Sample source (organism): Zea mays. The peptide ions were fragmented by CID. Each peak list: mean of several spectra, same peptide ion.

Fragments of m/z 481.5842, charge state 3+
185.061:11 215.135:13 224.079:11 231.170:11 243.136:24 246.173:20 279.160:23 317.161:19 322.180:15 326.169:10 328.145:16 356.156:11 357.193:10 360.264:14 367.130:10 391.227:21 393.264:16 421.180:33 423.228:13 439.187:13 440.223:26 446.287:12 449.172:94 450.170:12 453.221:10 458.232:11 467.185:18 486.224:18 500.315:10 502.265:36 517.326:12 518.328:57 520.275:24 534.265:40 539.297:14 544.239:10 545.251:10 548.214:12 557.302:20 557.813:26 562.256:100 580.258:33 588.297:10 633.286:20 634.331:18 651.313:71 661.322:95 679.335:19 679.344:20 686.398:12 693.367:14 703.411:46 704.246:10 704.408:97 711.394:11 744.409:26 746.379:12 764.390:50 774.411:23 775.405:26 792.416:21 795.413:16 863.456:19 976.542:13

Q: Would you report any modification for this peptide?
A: No reportable modification.

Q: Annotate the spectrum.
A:
ion	m/z
y5-H2O(2+)	317.161
int AHL	322.180
y5(2+)	326.169
y3	391.227
y7-H2O(2+)	423.228
a4	439.187
b4-H2O	449.172
b4-H2O iso1	450.170
b8-H2O(2+)	453.221
b4	467.185
y4-H2O	502.265
y4	520.275
y9(2+)	557.302
y9(2+) iso1	557.813
b5-H2O	562.256
b5	580.258
y5-H2O	633.286
y5	651.313
b6-H2O	661.322
b6	679.344
y6-H2O	746.379
y6	764.390
b7-H2O	774.411
b7	792.416
y7	863.456
y8	976.542

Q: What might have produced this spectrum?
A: EEAHLVLMELMK
Confidence: very strong